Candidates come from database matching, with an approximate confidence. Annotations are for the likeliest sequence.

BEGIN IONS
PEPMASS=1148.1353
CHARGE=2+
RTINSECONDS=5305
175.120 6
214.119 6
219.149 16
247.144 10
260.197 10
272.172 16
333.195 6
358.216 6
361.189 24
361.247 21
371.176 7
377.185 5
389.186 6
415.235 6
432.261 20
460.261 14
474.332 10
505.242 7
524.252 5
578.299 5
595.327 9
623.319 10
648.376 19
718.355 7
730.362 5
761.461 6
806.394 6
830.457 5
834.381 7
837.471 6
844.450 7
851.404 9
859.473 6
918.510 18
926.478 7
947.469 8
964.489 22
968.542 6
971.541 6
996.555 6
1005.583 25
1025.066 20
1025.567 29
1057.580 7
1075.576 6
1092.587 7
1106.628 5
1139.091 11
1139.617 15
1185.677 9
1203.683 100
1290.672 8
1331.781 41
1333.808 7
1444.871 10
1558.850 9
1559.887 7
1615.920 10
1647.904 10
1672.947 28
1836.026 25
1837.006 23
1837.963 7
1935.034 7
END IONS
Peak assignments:
- 260.197: y2
- 361.247: y3
- 474.332: y4
- 648.376: y5
- 761.461: y6
- 1005.583: y8
- 1106.628: y9
- 1203.683: y10
- 1331.781: y11
- 1444.871: y12
- 1615.920: y14
- 1672.947: y15
- 1836.026: y16
- 918.510: y16^2+
- 996.555: y18^2+
- 1025.066: y19^2+
- 247.144: b2
- 361.189: b4
- 460.261: b5
- 623.319: b6
- 851.404: b9
- 964.489: b10
- 1092.587: b11
- 595.327: b12^2+
- 1290.672: b13
- 1647.904: b16
- 1935.034: b18
- 1185.677: y10-18
- 834.381: b9-17
- 947.469: b10-17
- 1075.576: b11-17
- 219.149: a2
- 333.195: a4
- 432.261: a5
- 1139.617: prec-17^2+
- 214.119: int(VGG)
- 358.216: int(PFL)
- 371.176: int(C(pam)LT-18)
- 377.185: int(GGVY)
- 389.186: int(C(pam)LT)
- 730.362: int(PTPFLC(pam))
- 1025.567: y19^2+ 13C
Possible peptides:
- FVGGVYGGNIKPTPFLC(pam)LTLK (prob. 90%)
Modified residues: propionamide on C17 | Matched intensity: 79% | Bonds covered: 16 of 20 | Order not fixed by the main ion series: F1-V2, G8-N9, P14-F15, L20-K21

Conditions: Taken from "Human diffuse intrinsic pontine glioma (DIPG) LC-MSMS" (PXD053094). Derived from Homo sapiens. Experimental condition: material: anti-Flag immunoprecipitate from whole-cell lysate; extract: Flag affinity pull-down, SDS-PAGE gel bands. The proteins underwent trypsin digestion. The spectra come from Q Exactive HF, and fragmentation was by HCD.